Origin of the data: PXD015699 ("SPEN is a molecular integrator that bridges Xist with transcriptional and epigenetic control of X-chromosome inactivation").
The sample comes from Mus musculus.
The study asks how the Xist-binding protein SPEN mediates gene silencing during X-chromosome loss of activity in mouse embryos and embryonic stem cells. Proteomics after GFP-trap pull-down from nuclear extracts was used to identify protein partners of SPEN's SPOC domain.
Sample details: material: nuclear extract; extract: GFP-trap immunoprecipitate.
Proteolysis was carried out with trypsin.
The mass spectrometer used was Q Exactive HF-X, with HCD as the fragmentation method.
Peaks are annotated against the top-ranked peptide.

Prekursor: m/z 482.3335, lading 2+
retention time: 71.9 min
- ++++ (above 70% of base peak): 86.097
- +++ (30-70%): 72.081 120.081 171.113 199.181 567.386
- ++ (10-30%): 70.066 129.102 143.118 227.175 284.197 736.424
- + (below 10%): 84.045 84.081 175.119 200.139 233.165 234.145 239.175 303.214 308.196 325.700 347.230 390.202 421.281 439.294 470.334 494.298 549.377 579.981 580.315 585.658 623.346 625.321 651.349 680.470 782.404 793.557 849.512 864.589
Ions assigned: y4+ at 470.334, y5+ at 567.386, y6+ at 680.470, y7+ at 793.557, y8+ at 864.589, b2+ at 171.113, b3+ at 284.197, y1-H2O+ at 129.102, a2+ at 143.118, int. LPP at 308.196, int. LLPP at 421.281, imm. P at 70.066, imm. V at 72.081, imm. K-NH3 at 84.081, imm. L/I at 86.097
Match: VALLPPILK
How sure: 99%
PTMs: none; Chemical formula: C48H86N10O10; Share of listed intensity explained: 64%; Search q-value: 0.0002; Protein's organism: Mus musculus; Observed mass: 962.652 Da; Order taken from the database: P6-K9
Probable second peptide in the scan: IILEFLSK (2+, m/z 481.80): b2+ at 227.175, y2+ at 234.145, y3+ at 347.230, y4+ at 494.298, y6+ at 736.424, y7+ at 849.512